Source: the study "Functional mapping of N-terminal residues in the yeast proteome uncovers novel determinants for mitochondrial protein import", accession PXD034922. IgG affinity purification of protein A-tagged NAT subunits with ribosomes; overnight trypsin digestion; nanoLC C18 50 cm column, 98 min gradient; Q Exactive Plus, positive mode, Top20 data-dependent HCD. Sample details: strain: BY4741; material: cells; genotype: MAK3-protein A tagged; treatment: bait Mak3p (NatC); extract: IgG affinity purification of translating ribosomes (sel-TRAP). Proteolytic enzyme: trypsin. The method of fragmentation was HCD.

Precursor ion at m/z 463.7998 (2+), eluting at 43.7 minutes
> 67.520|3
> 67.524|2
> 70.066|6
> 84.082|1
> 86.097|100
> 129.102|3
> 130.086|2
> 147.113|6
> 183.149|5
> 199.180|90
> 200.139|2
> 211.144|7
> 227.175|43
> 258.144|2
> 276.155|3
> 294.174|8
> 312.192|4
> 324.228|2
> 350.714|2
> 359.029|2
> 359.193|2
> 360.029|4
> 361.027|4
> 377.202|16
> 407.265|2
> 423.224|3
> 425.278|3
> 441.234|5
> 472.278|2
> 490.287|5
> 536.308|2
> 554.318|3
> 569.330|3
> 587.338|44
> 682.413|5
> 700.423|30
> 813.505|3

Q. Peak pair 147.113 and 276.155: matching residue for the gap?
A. Observed 129.042, residue mass 129.043, matched to glutamate (E).

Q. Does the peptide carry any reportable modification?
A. No modifications to list.

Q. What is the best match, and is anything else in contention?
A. LILPLTEK
Match probability: 99%

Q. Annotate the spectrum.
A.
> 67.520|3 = ?
> 67.524|2 = ?
> 70.066|6 = imm. P
> 84.082|1 = imm. K-NH3
> 86.097|100 = imm. L/I
> 129.102|3 = y1-H2O+
> 130.086|2 = y1-NH3+
> 147.113|6 = y1+
> 183.149|5 = internal-LP-CO
> 199.180|90 = a2+
> 200.139|2 = ?
> 211.144|7 = internal-LP
> 227.175|43 = b2+
> 258.144|2 = y2-H2O+
> 276.155|3 = y2+
> 294.174|8 = y5++
> 312.192|4 = internal-PLT
> 324.228|2 = internal-ILP
> 350.714|2 = y6++
> 359.029|2 = ?
> 359.193|2 = y3-H2O+
> 360.029|4 = ?
> 361.027|4 = ?
> 377.202|16 = y3+
> 407.265|2 = ?
> 423.224|3 = ?
> 425.278|3 = internal-LPLT
> 441.234|5 = internal-PLTE
> 472.278|2 = y4-H2O+
> 490.287|5 = y4+
> 536.308|2 = ?
> 554.318|3 = ?
> 569.330|3 = y5-H2O+
> 587.338|44 = y5+
> 682.413|5 = y6-H2O+
> 700.423|30 = y6+
> 813.505|3 = y7+

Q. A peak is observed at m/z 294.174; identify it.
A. mz=294.174; ion=y5++; description=the last 5 residues (PLTEK), charge 2+

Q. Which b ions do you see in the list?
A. b2.